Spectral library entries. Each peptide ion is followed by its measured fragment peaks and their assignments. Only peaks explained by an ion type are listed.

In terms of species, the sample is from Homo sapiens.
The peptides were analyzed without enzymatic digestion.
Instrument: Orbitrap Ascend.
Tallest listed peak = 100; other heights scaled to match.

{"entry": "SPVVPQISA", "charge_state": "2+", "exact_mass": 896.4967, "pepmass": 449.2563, "peak_list": [[608.340, 100, "b6"], [383.229, 76, "b4"], [177.087, 71, "y2"], [284.161, 44, "b3"], [339.203, 27, "internal PQI"], [721.424, 26, "b7"], [426.234, 23, "internal PQIS"], [355.234, 19, "a4"], [159.076, 16, "y2-18"], [693.432, 12, "a7"], [157.097, 11, "a2"], [590.330, 9, "b6-18"], [393.249, 8, "internal PVVP"], [515.283, 8, "y5"], [185.092, 8, "b2"], [480.283, 8, "b5"], [266.150, 7, "b3-18"], [497.271, 6, "y5-18"], [365.220, 6, "b4-18"]]}
Certainty: confident

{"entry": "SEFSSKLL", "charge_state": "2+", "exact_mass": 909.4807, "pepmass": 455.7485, "peak_list": [[189.087, 100, "a2"], [694.413, 77, "y6"], [217.082, 67, "b2"], [120.081, 65, "imm. F"], [132.102, 64, "y1"], [547.345, 25, "y5"], [460.313, 25, "y4"], [450.236, 23, "internal FSSK"], [416.251, 19, "internal SSKL"], [761.390, 19, "b7-18"], [373.281, 16, "y3"], [303.166, 12, "internal SSK"], [245.187, 10, "y2"], [676.405, 9, "y6-18"]]}
Certainty: confident

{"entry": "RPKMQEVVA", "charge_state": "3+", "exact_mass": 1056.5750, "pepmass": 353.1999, "peak_list": [[841.468, 100, "a7"], [770.398, 58, "b6"], [869.467, 52, "b7"], [641.355, 35, "b5"], [254.162, 31, "b2"], [426.724, 10, "b7-17^2"], [399.227, 9, "y4-18"], [742.406, 8, "a6"], [752.387, 8, "b6-18"], [753.372, 7, "b6-17"], [624.333, 6, "b5-17"], [382.258, 6, "b3"], [426.232, 6, "b7-18^2"], [513.298, 5, "b4"], [852.444, 4, "b7-17"]]}
Certainty: confident